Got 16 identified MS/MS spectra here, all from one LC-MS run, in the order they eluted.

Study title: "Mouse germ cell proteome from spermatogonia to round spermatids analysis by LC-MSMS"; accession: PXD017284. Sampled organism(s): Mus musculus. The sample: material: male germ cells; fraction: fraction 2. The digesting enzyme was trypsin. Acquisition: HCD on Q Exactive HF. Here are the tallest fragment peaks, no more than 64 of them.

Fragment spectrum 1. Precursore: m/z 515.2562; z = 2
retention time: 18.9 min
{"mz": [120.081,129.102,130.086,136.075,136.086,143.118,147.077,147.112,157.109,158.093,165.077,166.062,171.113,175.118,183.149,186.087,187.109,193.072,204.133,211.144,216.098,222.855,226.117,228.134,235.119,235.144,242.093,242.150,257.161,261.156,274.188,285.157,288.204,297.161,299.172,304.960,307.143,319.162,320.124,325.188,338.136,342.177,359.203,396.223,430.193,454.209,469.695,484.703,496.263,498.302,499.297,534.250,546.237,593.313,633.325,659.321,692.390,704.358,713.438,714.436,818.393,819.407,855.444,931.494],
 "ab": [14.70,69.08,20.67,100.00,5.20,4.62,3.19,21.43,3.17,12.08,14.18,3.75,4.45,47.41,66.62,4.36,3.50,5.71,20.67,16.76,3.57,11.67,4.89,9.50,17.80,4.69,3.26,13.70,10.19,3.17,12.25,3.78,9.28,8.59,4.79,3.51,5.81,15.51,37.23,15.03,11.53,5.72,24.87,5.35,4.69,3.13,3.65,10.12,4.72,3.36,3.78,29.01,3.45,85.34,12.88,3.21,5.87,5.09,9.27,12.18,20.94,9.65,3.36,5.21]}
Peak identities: 136.075 is immonium Y, 147.077 is a2, 157.109 is y1-H2O, 158.093 is y1-NH3, 175.118 is y1, 235.119 is int PH, 297.161 is y5^2, 320.124 is b3-H2O, 338.136 is b3, 342.177 is y3-NH3, 359.203 is y3, 496.263 is y4, 534.250 is b5, 593.313 is y5, 692.390 is y6, 855.444 is y7
Top hit: SSYVPHPSR
Match confidence: very high
Formula: C45H68N14O14
Precursor mass error: -5.9 ppm
Neutral mass: 1028.498 Da
Stretches of unproven order: P7-S8

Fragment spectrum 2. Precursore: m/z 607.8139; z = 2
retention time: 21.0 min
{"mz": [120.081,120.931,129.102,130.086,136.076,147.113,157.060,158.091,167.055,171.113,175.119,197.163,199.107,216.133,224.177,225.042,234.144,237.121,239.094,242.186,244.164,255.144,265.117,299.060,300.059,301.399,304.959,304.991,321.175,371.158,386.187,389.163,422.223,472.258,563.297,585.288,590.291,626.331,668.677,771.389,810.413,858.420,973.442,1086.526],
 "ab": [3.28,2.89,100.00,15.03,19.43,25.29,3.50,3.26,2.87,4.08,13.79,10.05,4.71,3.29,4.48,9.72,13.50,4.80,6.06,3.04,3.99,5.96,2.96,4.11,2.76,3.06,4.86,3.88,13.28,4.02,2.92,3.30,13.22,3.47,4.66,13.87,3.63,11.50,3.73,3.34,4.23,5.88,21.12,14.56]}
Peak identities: 129.102 is y1-H2O, 130.086 is y1-NH3, 136.076 is immonium Y, 147.113 is y1, 216.133 is y2-H2O, 224.177 is b2-H2O, 234.144 is y2, 237.121 is int YT-CO, 242.186 is b2, 265.117 is int YT, 321.175 is y3, 389.163 is int DSSV, 422.223 is y4, 585.288 is y5, 771.389 is y7, 858.420 is y8, 973.442 is y9, 1086.526 is y10
Top hit: KLDSSVYTSSK
Match confidence: very high
Formula: C52H87N13O20
Precursor mass error: -4.8 ppm
Neutral mass: 1213.613 Da
Stretches of unproven order: S5-V6

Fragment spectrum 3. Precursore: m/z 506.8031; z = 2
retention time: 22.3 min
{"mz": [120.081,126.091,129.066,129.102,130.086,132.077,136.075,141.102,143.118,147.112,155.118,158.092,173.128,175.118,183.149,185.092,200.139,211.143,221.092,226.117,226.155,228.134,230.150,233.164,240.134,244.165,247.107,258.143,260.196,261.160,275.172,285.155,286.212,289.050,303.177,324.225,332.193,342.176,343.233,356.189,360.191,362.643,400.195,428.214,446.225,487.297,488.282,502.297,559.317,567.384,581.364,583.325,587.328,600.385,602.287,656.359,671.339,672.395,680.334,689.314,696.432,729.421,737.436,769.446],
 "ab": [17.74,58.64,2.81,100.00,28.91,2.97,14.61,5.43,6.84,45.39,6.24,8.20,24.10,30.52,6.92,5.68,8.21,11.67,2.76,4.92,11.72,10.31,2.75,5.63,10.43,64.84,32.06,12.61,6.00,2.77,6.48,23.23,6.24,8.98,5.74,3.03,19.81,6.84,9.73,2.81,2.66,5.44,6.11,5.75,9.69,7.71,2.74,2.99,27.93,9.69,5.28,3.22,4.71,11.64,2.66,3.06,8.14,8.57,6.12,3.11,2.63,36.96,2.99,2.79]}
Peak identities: 129.102 is y1-H2O, 130.086 is y1-NH3, 147.112 is y1, 226.155 is y2-H2O, 244.165 is y2, 324.225 is int PII, 428.214 is b4-H2O, 446.225 is b4, 567.384 is y5, 656.359 is b6, 696.432 is y6, 769.446 is b7
Top hit: STKEPIIPK
Match confidence: very high
Formula: C46H81N11O14
Precursor mass error: -4.7 ppm
Neutral mass: 1011.592 Da
Stretches of unproven order: S1-K3, P5-I6

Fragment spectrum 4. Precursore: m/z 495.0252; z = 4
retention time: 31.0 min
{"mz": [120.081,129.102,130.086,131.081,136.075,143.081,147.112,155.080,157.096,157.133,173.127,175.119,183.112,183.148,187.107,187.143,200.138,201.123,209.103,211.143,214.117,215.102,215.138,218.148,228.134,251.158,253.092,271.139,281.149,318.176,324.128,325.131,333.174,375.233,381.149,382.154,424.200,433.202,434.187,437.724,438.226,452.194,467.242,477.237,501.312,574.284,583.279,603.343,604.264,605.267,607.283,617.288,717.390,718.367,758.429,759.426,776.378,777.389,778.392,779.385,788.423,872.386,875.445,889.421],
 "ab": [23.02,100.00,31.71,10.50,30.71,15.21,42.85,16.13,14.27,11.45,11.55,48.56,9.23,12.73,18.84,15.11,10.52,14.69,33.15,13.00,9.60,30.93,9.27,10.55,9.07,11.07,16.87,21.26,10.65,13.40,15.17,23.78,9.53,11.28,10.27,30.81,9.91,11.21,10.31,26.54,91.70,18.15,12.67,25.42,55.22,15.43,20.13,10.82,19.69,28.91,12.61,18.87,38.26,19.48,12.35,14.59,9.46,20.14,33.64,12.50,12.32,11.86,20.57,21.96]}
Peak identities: 143.081 is b2, 175.119 is y1, 214.117 is b3, 251.158 is y4^2, 501.312 is y4, 574.284 is b11-H2O^2, 583.279 is b11^2
Top hit: AAALAHREEESLVVPTKR
Match confidence: high
Formula: C85H145N27O27
Precursor mass error: -4.4 ppm
Neutral mass: 1976.072 Da
Stretches of unproven order: L4-S11, L12-V14, P15-K17

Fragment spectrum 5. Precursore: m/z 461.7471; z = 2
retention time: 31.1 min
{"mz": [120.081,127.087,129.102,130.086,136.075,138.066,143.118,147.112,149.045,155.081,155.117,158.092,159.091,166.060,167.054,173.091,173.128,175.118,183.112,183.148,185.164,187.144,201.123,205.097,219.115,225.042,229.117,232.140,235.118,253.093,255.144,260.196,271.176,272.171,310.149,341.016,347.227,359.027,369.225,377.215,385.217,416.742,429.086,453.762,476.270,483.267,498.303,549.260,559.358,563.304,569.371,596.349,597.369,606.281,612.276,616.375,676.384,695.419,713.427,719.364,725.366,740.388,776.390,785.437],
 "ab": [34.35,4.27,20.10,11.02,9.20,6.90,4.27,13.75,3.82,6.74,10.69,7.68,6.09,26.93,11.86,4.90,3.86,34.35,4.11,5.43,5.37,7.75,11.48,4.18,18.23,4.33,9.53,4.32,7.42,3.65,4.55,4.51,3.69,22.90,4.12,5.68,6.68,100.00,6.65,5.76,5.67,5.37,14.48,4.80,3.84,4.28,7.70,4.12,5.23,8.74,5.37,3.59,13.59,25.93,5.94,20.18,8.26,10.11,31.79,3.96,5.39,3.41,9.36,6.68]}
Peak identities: 129.102 is y1-H2O, 130.086 is y1-NH3, 147.112 is y1, 183.112 is b2-CH4SO, 219.115 is a2, 260.196 is y2, 347.227 is y3, 476.270 is y4, 563.304 is y5, 676.384 is y6, 776.390 is b7
Top hit: M(ox)VLSESLK
Match confidence: high
Formula: C39H71N9O14S
Precursor mass error: -4.8 ppm
Neutral mass: 921.480 Da
Stretches of unproven order: M1-V2

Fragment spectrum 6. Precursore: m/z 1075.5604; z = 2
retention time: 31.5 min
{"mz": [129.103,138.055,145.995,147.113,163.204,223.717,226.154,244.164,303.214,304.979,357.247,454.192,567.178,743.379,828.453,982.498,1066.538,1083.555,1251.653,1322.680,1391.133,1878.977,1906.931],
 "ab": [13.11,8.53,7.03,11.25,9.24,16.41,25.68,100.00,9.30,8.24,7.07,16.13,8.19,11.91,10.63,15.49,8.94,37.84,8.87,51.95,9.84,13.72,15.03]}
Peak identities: 129.103 is y1-H2O, 147.113 is y1, 226.154 is y2-H2O, 244.164 is y2, 357.247 is y3, 743.379 is b9, 828.453 is y8, 982.498 is b12, 1066.538 is p-H2O^2, 1083.555 is b13, 1251.653 is b15, 1322.680 is b16, 1878.977 is a22, 1906.931 is b22
Top hit: RAASAAGASPAATPAAPESGTIPK
Match confidence: high
Formula: C91H152N28O32
Precursor mass error: -3.0 ppm
Neutral mass: 2149.106 Da
Stretches of unproven order: R1-S9, P10-A12, P14-A15, P17-T21

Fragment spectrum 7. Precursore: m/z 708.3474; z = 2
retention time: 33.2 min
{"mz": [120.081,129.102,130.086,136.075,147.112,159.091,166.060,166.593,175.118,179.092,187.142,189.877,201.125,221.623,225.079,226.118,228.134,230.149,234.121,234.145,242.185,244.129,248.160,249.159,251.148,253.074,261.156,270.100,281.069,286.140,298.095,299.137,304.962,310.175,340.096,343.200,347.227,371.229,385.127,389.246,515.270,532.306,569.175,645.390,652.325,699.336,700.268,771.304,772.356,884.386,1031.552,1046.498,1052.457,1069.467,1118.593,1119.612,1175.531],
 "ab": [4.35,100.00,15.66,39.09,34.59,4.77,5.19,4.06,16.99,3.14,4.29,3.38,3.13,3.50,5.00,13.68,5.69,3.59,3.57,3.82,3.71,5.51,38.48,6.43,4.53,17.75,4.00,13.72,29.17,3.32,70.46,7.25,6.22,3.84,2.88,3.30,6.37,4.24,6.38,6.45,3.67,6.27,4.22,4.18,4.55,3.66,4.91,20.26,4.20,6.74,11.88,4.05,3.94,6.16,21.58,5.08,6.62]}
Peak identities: 129.102 is y1-H2O, 130.086 is y1-NH3, 147.112 is y1, 228.134 is int LN, 230.149 is y2-H2O, 248.160 is y2, 270.100 is a2, 298.095 is b2, 347.227 is y3, 385.127 is b3, 532.306 is y5, 569.175 is b5-H2O, 645.390 is y6, 699.336 is p-H2O^2, 700.268 is b6, 771.304 is b7, 884.386 is b8, 1069.467 is b10, 1118.593 is y11
Top hit: C(cam)HSSDLALNAVTK
Match confidence: very high
Formula: C58H98N18O21S
Precursor mass error: -5.1 ppm
Neutral mass: 1414.680 Da
Stretches of unproven order: C1-H2, S4-L6, N9-A10

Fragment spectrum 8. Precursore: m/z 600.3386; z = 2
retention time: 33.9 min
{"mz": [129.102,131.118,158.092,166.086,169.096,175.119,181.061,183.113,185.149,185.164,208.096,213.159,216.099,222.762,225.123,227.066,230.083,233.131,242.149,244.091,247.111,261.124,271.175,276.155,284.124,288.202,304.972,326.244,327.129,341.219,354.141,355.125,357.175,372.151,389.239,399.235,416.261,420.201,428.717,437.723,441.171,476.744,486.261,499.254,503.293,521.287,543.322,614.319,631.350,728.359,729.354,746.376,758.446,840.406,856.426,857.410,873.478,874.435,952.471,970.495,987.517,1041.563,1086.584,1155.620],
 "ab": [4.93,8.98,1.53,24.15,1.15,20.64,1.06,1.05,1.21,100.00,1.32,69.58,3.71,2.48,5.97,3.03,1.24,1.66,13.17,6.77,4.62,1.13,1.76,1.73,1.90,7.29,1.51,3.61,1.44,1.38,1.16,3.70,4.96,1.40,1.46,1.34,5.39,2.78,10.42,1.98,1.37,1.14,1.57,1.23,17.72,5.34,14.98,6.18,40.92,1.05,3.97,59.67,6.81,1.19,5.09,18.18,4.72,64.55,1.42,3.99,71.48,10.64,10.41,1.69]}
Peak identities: 158.092 is y1-NH3, 175.119 is y1, 185.164 is a2, 213.159 is b2, 216.099 is int QS, 242.149 is int IQ, 244.091 is int QD, 271.175 is y2-NH3, 288.202 is y2, 326.244 is b3, 341.219 is int VIQ, 357.175 is int IQD, 372.151 is int QDQ, 399.235 is y3-NH3, 416.261 is y3, 428.717 is y7-H2O^2, 437.723 is y7^2, 486.261 is y4-NH3, 503.293 is y4, 614.319 is y5-NH3, 631.350 is y5, 728.359 is y6-H2O, 729.354 is y6-NH3, 746.376 is y6, 856.426 is y7-H2O, 857.410 is y7-NH3, 874.435 is y7, 970.495 is y8-NH3, 987.517 is y8, 1086.584 is y9
Top hit: IVIQDQSQIR
Match confidence: very high
Formula: C51H90N16O17
Precursor mass error: -3.6 ppm
Neutral mass: 1198.663 Da
Stretches of unproven order: none
Further peaks fit a co-eluting peptide: VM(ox)LGETNPADSKPGTIR, 3+, precursor 601.31. Ions: 247.111 is b2, 543.322 is y5, 758.446 is y7, 873.478 is y8, 1041.563 is y10

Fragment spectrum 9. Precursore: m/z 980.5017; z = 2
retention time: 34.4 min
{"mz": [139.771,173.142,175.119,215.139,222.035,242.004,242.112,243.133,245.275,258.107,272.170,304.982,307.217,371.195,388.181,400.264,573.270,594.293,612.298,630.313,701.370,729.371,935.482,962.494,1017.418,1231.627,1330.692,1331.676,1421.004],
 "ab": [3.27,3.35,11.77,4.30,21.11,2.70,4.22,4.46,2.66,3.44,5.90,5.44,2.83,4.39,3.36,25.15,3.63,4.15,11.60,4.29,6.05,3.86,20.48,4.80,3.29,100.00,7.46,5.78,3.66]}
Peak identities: 175.119 is y1, 215.139 is a2, 243.133 is b2, 258.107 is int EQ, 272.170 is y2, 371.195 is b3, 388.181 is int QSTA, 400.264 is y3, 612.298 is b6-H2O, 630.313 is b6, 701.370 is y5, 729.371 is b7, 935.482 is y7, 1231.627 is y10, 1330.692 is y11
Top hit: LEQSTAVPAQPHWDKPR
Match confidence: very high
Formula: C87H134N26O26
Precursor mass error: -3.8 ppm
Neutral mass: 1958.989 Da
Stretches of unproven order: L1-E2, S4-A6, P8-Q10, P11-H12, W13-D14

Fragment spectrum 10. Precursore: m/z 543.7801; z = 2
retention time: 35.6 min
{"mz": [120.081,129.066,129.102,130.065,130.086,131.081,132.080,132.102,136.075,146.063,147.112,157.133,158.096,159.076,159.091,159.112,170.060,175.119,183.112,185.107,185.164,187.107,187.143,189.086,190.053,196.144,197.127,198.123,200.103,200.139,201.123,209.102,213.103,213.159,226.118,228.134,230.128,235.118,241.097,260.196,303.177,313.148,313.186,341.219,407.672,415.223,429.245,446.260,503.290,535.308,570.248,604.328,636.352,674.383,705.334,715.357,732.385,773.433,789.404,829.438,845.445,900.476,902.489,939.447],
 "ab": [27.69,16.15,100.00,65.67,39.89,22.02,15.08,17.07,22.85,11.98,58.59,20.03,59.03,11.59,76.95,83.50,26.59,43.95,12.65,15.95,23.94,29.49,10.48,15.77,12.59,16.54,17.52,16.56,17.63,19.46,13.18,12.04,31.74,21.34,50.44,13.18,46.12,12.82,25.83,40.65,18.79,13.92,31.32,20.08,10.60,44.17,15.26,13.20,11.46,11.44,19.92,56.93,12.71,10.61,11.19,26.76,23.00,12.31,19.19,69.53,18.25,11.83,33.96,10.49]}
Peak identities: 129.102 is y1-H2O, 130.086 is y1-NH3, 147.112 is y1, 159.091 is immonium W, 230.128 is a2, 260.196 is y2, 313.148 is int PQS, 415.223 is y8^2, 446.260 is y4, 570.248 is int PQSAGE, 604.328 is y6, 715.357 is y7-NH3, 732.385 is y7, 829.438 is y8, 900.476 is y9
Top hit: WAPQSAGELK
Match confidence: very high
Formula: C49H75N13O15
Precursor mass error: -4.5 ppm
Neutral mass: 1085.546 Da
Stretches of unproven order: S5-A6, G7-E8

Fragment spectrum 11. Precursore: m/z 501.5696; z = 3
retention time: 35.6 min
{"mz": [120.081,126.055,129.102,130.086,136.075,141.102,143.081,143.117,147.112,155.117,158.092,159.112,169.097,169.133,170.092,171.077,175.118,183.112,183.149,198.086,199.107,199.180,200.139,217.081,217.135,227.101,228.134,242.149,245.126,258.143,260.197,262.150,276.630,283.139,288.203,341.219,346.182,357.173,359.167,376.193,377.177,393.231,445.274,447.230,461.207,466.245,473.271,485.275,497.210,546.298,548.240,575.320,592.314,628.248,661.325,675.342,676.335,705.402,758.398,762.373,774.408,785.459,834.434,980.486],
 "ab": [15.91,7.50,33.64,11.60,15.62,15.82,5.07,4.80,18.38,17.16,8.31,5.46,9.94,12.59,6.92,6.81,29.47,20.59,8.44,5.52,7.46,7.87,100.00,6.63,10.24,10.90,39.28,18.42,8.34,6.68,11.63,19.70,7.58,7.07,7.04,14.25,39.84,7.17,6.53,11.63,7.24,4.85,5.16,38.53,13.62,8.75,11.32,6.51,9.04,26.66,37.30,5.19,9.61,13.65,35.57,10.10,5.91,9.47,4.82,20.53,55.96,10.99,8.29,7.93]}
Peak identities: 158.092 is y1-NH3, 175.118 is y1, 245.126 is y2-NH3, 262.150 is y2, 359.167 is y3-NH3, 376.193 is y3, 447.230 is y4, 461.207 is int MLSE, 497.210 is b5, 546.298 is y5, 628.248 is b6, 675.342 is y6, 762.373 is y7
Top hit: TGSHNMLSEVANSR
Match confidence: very high
Formula: C59H99N21O23S
Precursor mass error: -4.9 ppm
Neutral mass: 1501.687 Da
Stretches of unproven order: T1-N5

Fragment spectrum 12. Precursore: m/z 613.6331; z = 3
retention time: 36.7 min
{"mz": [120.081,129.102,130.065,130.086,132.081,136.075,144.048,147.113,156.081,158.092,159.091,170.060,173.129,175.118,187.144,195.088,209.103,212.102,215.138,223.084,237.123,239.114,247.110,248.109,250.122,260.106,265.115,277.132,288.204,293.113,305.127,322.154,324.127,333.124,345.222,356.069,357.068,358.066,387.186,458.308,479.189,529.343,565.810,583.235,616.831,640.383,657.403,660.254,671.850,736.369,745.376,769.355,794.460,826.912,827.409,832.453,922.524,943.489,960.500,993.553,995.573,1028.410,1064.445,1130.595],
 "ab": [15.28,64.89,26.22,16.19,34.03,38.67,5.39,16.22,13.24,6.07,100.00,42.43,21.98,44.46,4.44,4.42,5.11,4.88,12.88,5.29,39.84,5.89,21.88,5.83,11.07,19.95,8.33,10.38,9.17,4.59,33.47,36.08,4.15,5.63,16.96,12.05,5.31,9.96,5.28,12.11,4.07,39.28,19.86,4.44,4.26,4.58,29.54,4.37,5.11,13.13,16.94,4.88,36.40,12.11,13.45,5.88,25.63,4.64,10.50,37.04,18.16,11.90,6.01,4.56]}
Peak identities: 136.075 is immonium Y, 158.092 is y1-NH3, 159.091 is immonium W, 175.118 is y1, 209.103 is int HA, 239.114 is int TH, 288.204 is y2, 293.113 is int YE, 322.154 is a2, 345.222 is y3, 458.308 is y4, 479.189 is b3, 529.343 is y5, 565.810 is y10^2, 583.235 is b9-NH3^2, 640.383 is y6-NH3, 657.403 is y6, 671.850 is y12-H2O^2, 736.369 is y13-H2O^2, 745.376 is y13^2, 794.460 is y7, 826.912 is y14^2, 827.409 is y14^2 isotope, 922.524 is y8, 993.553 is y9, 1028.410 is b8-NH3
Top hit: WYEETHAQHQALGIR
Match confidence: very high
Formula: C82H119N25O24
Precursor mass error: -4.6 ppm
Neutral mass: 1837.877 Da
Stretches of unproven order: E4-T5

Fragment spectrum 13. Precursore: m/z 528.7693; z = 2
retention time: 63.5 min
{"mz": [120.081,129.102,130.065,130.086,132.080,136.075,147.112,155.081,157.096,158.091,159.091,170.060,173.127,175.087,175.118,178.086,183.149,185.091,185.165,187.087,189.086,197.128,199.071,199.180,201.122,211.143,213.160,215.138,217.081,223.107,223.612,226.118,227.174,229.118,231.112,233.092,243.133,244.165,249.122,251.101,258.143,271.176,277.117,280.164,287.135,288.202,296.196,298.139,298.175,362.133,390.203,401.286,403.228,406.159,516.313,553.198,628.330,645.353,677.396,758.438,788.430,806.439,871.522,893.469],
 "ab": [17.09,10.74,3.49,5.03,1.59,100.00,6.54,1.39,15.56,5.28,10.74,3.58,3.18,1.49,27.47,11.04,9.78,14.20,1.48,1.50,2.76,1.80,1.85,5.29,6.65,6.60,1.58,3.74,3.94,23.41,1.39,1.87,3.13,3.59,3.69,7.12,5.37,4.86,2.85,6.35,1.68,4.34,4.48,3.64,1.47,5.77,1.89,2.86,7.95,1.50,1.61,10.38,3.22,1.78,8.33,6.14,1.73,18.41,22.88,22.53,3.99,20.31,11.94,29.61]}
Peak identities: 120.081 is immonium F, 136.075 is immonium Y, 158.091 is y1-NH3, 175.118 is y1, 189.086 is int SE-CO, 199.071 is int SE-H2O, 199.180 is int LL-CO, 215.138 is int EL-CO, 217.081 is int SE, 223.107 is a2, 227.174 is int LL, 233.092 is b2-H2O, 243.133 is int EL, 249.122 is int EF-CO, 251.101 is b2, 271.176 is y2-NH3, 277.117 is int EF, 288.202 is y2, 362.133 is b3-H2O, 390.203 is int FEL, 401.286 is y3, 406.159 is int EFE, 677.396 is y5, 788.430 is y6-H2O, 806.439 is y6, 893.469 is y7
Top hit: YSEFELLR
Match confidence: very high
Formula: C49H73N11O15
Precursor mass error: -4.5 ppm
Neutral mass: 1055.524 Da
Stretches of unproven order: F4-E5
Further peaks fit a co-eluting peptide: SPLLEIVER, 2+, precursor 528.31. Ions: 185.091 is b2, 298.175 is b3, 403.228 is y3, 516.313 is y4, 645.353 is y5, 758.438 is y6, 871.522 is y7

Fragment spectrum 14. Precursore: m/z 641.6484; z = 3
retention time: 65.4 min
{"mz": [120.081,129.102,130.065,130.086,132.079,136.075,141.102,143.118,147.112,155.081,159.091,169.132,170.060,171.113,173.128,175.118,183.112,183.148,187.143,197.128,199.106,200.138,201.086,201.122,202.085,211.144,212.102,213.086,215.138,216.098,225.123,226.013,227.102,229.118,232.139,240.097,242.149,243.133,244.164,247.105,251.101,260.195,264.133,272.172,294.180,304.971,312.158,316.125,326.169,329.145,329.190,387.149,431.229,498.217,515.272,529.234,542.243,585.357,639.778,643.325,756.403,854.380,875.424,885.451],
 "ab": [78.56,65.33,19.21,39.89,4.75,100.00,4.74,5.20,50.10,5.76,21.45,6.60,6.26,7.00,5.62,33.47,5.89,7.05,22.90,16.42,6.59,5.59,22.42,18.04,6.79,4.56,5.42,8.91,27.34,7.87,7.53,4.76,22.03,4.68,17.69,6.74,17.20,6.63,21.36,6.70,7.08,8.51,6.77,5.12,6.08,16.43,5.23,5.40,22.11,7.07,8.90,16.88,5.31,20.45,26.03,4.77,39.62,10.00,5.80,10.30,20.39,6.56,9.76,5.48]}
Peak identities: 136.075 is immonium Y, 159.091 is immonium W, 175.118 is y1, 183.148 is a2, 211.144 is b2, 225.123 is b4^2, 272.172 is y2, 329.190 is y3, 515.272 is y4, 643.325 is y5, 756.403 is y6, 875.424 is b8, 885.451 is y7
Top hit: IPHTDPVDYELQWGPR
Match confidence: very high
Formula: C88H127N23O26
Precursor mass error: -4.6 ppm
Neutral mass: 1921.923 Da
Stretches of unproven order: I1-P2, H3-T4, D5-D8

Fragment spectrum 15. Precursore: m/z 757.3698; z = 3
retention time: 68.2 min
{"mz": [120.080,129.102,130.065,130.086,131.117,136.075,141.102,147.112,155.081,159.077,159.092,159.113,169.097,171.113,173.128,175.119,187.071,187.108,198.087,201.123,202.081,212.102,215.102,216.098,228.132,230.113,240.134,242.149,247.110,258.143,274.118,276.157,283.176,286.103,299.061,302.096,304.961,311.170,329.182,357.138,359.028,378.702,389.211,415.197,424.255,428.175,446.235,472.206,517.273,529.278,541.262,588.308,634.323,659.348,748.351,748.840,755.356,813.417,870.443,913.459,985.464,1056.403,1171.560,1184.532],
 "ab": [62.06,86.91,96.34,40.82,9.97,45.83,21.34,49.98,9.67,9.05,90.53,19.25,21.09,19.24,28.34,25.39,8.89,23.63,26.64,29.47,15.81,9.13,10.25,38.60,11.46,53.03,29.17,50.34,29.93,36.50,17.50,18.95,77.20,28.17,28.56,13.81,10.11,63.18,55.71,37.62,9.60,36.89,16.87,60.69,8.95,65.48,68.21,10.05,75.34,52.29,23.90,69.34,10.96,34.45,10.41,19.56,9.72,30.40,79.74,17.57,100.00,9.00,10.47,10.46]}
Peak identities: 129.102 is y1-H2O, 130.086 is y1-NH3, 141.102 is int PA-CO, 147.112 is y1, 155.081 is int GP, 159.077 is int GE-CO, 159.092 is immonium W, 159.113 is int SV-CO, 169.097 is int PA, 171.113 is int LG, 173.128 is int SL-CO, 187.071 is int GE, 187.108 is int SV, 198.087 is int QS-H2O, 201.123 is int SL, 212.102 is int GGP, 215.102 is int VD, 216.098 is int QS, 228.132 is int GLG, 240.134 is int PAA, 242.149 is b2, 258.143 is y2-NH3, 274.118 is int WS, 302.096 is int GED, 311.170 is b3-H2O, 329.182 is b3, 378.702 is y9^2, 389.211 is y4, 424.255 is b4-H2O, 446.235 is y5, 517.273 is y6, 588.308 is y7, 659.348 is y8, 813.417 is y10, 870.443 is y11, 913.459 is b9, 985.464 is y12, 1171.560 is y14
Top hit: IQSLGLGEDWSVDGGPAAAGGGQK
Match confidence: very high
Formula: C97H152N28O35
Precursor mass error: -4.4 ppm
Neutral mass: 2269.088 Da
Stretches of unproven order: I1-Q2, L4-D9, S11-V12, G21-Q23

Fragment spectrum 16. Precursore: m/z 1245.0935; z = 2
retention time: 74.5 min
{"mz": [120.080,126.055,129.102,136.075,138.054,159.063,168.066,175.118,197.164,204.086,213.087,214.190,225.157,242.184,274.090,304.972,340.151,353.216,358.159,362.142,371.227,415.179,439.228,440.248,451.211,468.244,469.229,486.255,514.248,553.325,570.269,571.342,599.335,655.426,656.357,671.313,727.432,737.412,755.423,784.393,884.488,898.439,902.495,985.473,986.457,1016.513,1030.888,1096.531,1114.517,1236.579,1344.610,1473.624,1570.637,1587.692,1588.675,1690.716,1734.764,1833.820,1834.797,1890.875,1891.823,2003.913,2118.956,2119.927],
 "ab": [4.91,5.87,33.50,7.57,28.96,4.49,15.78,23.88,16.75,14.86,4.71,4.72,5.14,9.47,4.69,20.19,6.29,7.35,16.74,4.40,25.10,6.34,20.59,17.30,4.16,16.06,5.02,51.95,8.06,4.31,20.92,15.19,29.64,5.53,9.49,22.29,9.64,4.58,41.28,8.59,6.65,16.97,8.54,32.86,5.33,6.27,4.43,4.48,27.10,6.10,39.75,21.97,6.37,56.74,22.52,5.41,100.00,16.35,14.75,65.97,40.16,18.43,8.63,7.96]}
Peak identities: 120.080 is immonium F, 136.075 is immonium Y, 175.118 is y1, 214.190 is a2, 225.157 is b2-NH3, 242.184 is b2, 340.151 is int LED-H2O, 353.216 is b3-H2O, 358.159 is int LED, 371.227 is b3, 415.179 is int EDLG, 439.228 is y3, 468.244 is b4-H2O, 469.229 is b4-NH3, 486.255 is b4, 570.269 is y4, 571.342 is a5, 599.335 is b5, 656.357 is b6, 671.313 is y5, 727.432 is a7, 737.412 is b7-H2O, 755.423 is b7, 784.393 is y6, 884.488 is b8-H2O, 898.439 is y7, 902.495 is b8, 985.473 is y8, 1114.517 is y9, 1236.579 is p-NH3^2, 1344.610 is y11, 1473.624 is y12, 1587.692 is y13, 1734.764 is y14, 1833.820 is y15, 1890.875 is y16, 2003.913 is y17, 2118.956 is y18
Top hit: KLEDLGVFNETEESNLTMYTR
Match confidence: very high
Formula: C107H169N27O39S
Precursor mass error: -2.7 ppm
Neutral mass: 2488.172 Da
Stretches of unproven order: K1-L2, T11-E12, Y19-T20